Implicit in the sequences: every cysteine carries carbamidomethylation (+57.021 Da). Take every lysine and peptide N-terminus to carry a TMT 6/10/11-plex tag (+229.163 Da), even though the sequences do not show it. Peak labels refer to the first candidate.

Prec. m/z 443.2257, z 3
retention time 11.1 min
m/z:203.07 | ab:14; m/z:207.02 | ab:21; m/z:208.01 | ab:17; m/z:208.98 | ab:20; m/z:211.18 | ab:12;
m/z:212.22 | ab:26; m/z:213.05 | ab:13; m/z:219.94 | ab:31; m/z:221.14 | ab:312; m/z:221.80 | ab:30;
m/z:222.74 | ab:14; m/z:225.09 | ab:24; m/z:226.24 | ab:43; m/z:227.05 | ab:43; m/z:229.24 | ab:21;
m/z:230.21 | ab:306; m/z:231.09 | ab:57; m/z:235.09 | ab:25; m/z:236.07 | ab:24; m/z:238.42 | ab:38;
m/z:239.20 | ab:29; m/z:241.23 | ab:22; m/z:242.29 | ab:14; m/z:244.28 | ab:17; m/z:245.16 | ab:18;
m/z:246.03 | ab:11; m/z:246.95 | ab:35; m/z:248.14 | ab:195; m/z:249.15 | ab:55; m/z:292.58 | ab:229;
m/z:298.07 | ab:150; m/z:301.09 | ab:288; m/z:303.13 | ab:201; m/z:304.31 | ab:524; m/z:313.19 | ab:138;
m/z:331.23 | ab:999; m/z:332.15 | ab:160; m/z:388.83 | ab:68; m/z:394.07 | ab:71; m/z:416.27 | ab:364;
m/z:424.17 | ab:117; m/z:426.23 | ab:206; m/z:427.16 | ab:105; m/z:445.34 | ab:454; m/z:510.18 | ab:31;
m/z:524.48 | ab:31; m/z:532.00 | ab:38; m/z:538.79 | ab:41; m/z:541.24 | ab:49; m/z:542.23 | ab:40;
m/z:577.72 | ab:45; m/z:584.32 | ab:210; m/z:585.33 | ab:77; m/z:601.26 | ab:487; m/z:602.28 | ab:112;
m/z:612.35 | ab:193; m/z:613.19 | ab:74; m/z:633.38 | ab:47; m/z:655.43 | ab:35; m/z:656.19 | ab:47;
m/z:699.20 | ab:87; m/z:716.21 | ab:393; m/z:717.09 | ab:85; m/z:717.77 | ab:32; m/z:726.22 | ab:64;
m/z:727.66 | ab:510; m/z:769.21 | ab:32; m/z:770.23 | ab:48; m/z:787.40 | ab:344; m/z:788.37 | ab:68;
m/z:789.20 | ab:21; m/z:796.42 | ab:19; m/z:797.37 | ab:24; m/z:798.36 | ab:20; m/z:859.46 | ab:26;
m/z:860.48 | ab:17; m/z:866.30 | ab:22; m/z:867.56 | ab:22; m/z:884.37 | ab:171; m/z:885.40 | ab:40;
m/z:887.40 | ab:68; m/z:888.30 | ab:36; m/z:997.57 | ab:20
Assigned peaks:
m/z 304.31: y2
m/z 221.14: y3^2+
m/z 601.26: y4
m/z 301.09: y4^2+
m/z 716.21: y5
m/z 787.40: y6
m/z 884.37: y7
m/z 997.57: y8
m/z 331.23: b1
m/z 541.24: b3
m/z 612.35: b4
m/z 727.66: b5
m/z 887.40: b6
m/z 424.17: y3-17
m/z 699.20: y5-17
m/z 426.23: b2-18
m/z 303.13: a1
m/z 416.27: a2
m/z 292.58: y4-17^2+ or y4-18^2+
m/z 584.32: y4-17 or a4
m/z 602.28: y4 13C
m/z 613.19: b4 13C
m/z 717.09: y5 13C
m/z 788.37: y6 13C
m/z 885.40: y7 13C
m/z 888.30: b6 13C
Putative peptide: TLPADCHER
Match confidence: near certain
Also possible: none in contention
Modified residues: only the fixed ones
Elemental formula: C52[13C]4H91N16[15N]O18S
Calculated mass: 1326.6553 Da
Precursor mass error: -0.0 ppm
Matched intensity: 67%
Bond coverage: 7 of 8
Organism: Mus musculus
Order taken from the database: E8-R9

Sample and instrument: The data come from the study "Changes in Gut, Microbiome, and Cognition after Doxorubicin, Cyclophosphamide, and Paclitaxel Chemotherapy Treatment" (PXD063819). The sample originates from Mus musculus. The protease used was trypsin. Spectra from Orbitrap Eclipse. Fragments were measured at unit resolution, so match them within 0.5 m/z.